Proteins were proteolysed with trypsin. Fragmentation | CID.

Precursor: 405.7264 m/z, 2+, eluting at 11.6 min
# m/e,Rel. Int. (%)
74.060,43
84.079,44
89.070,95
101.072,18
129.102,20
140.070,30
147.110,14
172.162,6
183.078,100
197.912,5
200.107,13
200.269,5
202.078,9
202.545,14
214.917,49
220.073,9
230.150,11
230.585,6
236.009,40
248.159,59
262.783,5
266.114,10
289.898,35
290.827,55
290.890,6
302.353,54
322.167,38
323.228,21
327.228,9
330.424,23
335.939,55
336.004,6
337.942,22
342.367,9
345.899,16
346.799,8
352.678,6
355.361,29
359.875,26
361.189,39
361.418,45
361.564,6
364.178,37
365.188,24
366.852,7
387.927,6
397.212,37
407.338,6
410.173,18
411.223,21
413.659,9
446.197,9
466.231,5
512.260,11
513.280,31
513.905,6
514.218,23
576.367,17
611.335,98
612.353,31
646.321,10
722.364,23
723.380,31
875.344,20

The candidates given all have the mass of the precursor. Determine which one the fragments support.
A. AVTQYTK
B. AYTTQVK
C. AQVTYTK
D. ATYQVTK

Answer: C
Ion matches (b and y): 3 for A, 1 for B, 5 for C and 2 for D.

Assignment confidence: 0.90
Fragment ions: y1 = 147.110, y2 = 248.159, y3 = 411.223, y4 = 512.260, y5 = 611.335, b2 = 200.107, y1-H2O = 129.102, y2-H2O = 230.150, y6-NH3 = 722.364, y6-H2O++ = 361.189, b2-NH3 = 183.078, b6-H2O = 646.321, precursor-NH3++ = 397.212, immonium T = 74.060, immonium K-NH3 = 84.079